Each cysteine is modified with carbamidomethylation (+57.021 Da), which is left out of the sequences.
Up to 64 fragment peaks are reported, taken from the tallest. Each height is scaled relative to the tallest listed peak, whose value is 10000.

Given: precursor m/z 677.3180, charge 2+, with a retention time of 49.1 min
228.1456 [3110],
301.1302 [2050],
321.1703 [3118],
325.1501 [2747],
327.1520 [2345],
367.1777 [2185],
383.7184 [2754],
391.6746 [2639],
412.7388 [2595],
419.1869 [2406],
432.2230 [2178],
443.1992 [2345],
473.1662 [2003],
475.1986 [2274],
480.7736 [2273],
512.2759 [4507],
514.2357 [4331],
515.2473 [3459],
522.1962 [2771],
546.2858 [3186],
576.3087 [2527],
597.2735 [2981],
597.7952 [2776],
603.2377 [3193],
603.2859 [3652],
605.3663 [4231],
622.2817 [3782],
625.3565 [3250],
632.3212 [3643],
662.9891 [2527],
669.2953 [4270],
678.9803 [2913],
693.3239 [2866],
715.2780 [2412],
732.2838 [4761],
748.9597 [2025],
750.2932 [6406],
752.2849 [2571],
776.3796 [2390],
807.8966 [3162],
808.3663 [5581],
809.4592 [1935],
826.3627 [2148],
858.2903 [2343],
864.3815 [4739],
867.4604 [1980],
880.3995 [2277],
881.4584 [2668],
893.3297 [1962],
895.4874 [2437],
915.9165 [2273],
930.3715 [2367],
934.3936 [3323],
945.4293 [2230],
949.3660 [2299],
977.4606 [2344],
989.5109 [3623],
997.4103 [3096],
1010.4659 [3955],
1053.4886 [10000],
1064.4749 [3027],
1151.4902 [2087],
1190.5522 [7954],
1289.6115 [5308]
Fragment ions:
546.2858  y6
693.3239  y7
1053.4886  y10
1190.5522  y11
301.1302  b2
514.2357  b4
Leading candidate: YHVNFM[+15.9949]GGDLGK
Chance of being right: 90%
Modified residues: oxidation on M6; Elemental formula: C60H88N16O18S; Intensity explained: 15%; Species: Escherichia coli; Residues the ladder does not order: V3-N4, G7-K12

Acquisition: In terms of species, the sample is from Escherichia coli. Tryptic digest of Escherichia coli proteins was fractionated by strong cation exchange (SCX) StageTips and measured on a trapped ion mobility instrument. The data serve to test a model that predicts peptide collision cross section (CCS) values. Sample conditions: run type: fraction series; extract: tryptic digest, SCX StageTip fractionation; fraction: SCX fraction 1. The peptides come from proteins digested with trypsin. Data acquired on timsTOF Pro.